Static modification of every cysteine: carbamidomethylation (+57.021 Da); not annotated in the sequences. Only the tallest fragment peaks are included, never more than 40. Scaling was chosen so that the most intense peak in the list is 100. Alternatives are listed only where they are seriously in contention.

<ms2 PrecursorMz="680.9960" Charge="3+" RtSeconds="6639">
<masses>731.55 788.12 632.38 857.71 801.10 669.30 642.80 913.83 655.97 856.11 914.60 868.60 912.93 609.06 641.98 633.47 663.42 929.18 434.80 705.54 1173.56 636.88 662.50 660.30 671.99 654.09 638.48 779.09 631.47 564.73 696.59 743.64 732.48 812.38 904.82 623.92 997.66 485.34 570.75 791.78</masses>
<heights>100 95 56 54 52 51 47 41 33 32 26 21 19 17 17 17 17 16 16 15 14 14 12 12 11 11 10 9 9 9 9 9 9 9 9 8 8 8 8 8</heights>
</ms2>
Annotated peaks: 485.34: y3 +YHR(+10) | 632.38: y4 +F | 731.55: y5 +V | 868.60: y6 +H | 997.66: y7 +E | 638.48: y9++ +FM | 788.12: y12++ +IDA | 856.11: y13++ +K(+8) | 912.93: y14++ +N | 642.80: y15+++ +T | 1173.56: b10 | 655.97: b11++ +H | 705.54: b12++ +V | 929.18: b15++ +FYH | 696.59: b12-H2O++ | 779.09: b13++ or y12-H2O++ | 633.47: y4 M+1 | 732.48: y5 M+1
Sequence: DTNK(+8)IDAFMEHVFYHR(+10) - 0.99
Modified residues: a heavy SILAC label on K4 and a heavy SILAC label on R16 | Elemental formula: C79[13C]12H131N19[15N]6O26S | Error: +0.9 ppm | Share of listed intensity explained: 55% | Bonds covered: 11 of 15 | Stretches of unproven order: I5-A7, F8-M9, Y14-H15

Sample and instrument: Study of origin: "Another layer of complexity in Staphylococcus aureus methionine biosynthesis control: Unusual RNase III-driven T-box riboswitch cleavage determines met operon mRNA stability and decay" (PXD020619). Sample origin: Staphylococcus aureus subsp. aureus str. Newman. The peptides result from digestion with trypsin. The experiment used CID for fragmentation. The fragment scans are low resolution (about ±0.5 m/z).